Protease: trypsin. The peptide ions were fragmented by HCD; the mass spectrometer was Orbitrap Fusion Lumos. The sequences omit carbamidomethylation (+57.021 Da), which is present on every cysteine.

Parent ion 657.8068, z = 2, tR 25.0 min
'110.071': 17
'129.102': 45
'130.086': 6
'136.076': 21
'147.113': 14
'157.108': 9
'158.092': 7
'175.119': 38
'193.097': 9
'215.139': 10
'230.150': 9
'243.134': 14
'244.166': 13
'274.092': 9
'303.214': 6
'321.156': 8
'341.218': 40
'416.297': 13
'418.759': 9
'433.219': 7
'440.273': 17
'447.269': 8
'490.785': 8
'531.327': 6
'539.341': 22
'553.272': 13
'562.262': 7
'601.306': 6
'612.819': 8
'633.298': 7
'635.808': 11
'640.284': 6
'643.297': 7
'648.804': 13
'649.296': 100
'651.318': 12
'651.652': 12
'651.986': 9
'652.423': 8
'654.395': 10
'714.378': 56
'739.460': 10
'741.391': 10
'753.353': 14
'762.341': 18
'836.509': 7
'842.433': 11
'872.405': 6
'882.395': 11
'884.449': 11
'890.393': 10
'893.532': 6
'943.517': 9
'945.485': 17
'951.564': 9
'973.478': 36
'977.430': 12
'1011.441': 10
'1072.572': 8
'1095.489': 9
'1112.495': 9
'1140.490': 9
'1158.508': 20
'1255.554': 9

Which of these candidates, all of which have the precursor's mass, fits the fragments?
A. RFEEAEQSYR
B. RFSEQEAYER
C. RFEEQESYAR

A

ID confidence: 0.99
Interpreted peaks:
mz,ion
175.119,y1
553.272,y4
753.353,y6
882.395,y7
1011.441,y8
1158.508,y9
433.219,b3
562.262,b4
633.298,b5
762.341,b6
890.393,b7
977.430,b8
1140.490,b9
157.108,y1-H2O
158.092,y1-NH3
321.156,y2-NH3
1112.495,a9
648.804,prec-H2O^2
649.296,prec-NH3^2
136.076,immonium Y